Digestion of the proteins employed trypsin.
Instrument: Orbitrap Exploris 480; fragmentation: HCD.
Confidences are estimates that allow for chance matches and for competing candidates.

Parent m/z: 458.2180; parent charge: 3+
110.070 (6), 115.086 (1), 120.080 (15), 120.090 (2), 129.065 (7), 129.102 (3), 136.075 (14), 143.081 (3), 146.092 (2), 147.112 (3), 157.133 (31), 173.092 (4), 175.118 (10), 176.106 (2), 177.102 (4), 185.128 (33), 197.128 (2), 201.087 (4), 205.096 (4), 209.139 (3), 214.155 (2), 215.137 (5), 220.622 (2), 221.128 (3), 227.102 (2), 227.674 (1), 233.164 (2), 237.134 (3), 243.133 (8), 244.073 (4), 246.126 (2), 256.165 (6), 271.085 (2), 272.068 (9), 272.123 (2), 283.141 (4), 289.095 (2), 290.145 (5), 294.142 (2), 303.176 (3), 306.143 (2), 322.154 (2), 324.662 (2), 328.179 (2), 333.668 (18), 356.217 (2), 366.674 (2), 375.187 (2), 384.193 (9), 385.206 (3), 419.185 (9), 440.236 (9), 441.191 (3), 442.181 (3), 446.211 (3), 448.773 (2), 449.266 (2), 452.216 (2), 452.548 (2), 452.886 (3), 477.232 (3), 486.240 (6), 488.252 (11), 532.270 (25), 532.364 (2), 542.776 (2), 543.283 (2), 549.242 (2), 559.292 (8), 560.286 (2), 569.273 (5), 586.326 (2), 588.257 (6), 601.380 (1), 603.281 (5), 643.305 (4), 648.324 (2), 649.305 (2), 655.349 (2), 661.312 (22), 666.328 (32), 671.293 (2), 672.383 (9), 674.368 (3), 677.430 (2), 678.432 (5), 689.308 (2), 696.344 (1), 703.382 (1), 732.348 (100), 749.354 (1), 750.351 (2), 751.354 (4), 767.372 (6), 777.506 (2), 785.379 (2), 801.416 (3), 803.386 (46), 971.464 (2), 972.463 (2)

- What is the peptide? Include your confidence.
  * QC[Carbamidomethyl]LGFTPEHQR (99%)

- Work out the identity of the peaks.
  - y1, 175.118
- y2, 303.176
- y3, 440.236
- y3²⁺, 220.622
- y4, 569.273
- y5, 666.328
- y5²⁺, 333.668
- y6, 767.372
- y6²⁺, 384.193
- y8, 971.464
- y8²⁺, 486.240
- y9²⁺, 542.776
- b2, 289.095
- y5-H2O, 648.324
- y5-NH3, 649.305
- y5-H2O²⁺, 324.662
- y6-H2O, 749.354
- y6-NH3, 750.351
- y6-H2O²⁺, 375.187
- y8-H2O²⁺, 477.232
- b2-H2O, 271.085
- b2-NH3, 272.068
- b4-H2O, 441.191
- b4-NH3, 442.181
- b5-H2O, 588.257
- b6-H2O, 689.308
- precursor-H2O³⁺, 452.216
- precursor-NH3³⁺, 452.548
- int. GFT, 306.143
- imm. H, 110.070
- imm. F, 120.080
- precursor-NH3³⁺ iso1, 452.886
- y8 iso1, 972.463